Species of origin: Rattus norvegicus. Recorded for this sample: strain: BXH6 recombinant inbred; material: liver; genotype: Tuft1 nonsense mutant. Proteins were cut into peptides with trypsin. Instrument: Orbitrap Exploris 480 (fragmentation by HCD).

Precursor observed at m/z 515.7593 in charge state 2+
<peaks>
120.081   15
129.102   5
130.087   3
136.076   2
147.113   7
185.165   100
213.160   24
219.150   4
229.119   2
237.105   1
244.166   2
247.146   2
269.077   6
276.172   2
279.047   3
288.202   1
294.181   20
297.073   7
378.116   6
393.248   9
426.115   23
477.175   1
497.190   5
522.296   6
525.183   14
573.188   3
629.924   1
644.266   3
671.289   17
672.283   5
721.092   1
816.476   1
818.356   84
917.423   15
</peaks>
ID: LVFC[Methylthio]EVFK (secure, 99%)
Modifications: methylthio (MMTS) blocking on C4; Calculated monoisotopic mass: 1029.5027 Da; Mass error: +1.3 ppm; Intensity explained: 93%; Bonds covered: 7 of 7; Observed mass: 1029.504 Da
Annotated peaks:
120.08: immonium F
129.10: y1-H2O
130.09: y1-NH3
147.11: y1
185.17: a2
213.16: b2
219.15: internal VF-CO
229.12: internal EV
247.15: internal VF
269.08: internal FC[Methylthio]-CO
276.17: y2-H2O
279.05: internal C[Methylthio]E
294.18: y2
297.07: internal FC[Methylthio]
378.12: internal C[Methylthio]EV
393.25: y3
426.12: internal FC[Methylthio]E
522.30: y4
525.18: internal VFC[Methylthio]E
671.29: y5
818.36: y6
917.42: y7